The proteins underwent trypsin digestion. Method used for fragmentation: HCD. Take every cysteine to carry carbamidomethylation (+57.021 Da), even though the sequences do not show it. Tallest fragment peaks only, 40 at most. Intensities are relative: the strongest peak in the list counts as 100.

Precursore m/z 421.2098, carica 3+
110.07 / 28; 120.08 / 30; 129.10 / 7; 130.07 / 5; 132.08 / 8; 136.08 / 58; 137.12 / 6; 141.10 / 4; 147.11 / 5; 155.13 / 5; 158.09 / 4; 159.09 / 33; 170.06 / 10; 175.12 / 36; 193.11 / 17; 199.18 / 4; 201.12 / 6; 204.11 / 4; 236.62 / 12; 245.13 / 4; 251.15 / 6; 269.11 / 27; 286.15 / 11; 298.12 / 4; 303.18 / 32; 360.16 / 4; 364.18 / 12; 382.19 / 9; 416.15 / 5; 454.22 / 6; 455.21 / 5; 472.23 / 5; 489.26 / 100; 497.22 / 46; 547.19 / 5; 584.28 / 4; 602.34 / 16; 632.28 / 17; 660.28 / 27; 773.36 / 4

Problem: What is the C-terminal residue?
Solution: Residue: arginine (R).

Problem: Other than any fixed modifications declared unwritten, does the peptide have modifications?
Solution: Nope.

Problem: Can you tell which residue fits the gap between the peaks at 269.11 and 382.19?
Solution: The difference is 113.08, which corresponds to leucine or isoleucine (L/I), residue mass 113.08.

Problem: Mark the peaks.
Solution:
m/z 110.07: Imm-H
m/z 136.08: Imm-Y
m/z 158.09: y1-NH3
m/z 159.09: Imm-W
m/z 175.12: y1
m/z 236.62: y3-NH3 2+
m/z 245.13: y3 2+
m/z 269.11: b2
m/z 286.15: y2-NH3
m/z 303.18: y2
m/z 360.16: internal MLD
m/z 364.18: b3-H2O
m/z 382.19: b3
m/z 472.23: y3-NH3
m/z 489.26: y3
m/z 497.22: b4
m/z 602.34: y4
m/z 632.28: a5
m/z 660.28: b5
m/z 773.36: b6

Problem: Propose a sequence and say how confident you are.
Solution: HMLDYLWQR
Probability: 99%

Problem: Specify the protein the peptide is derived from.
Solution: Engulfment and cell motility protein 3 (ELMO3, Q96BJ8), residues 249 to 257.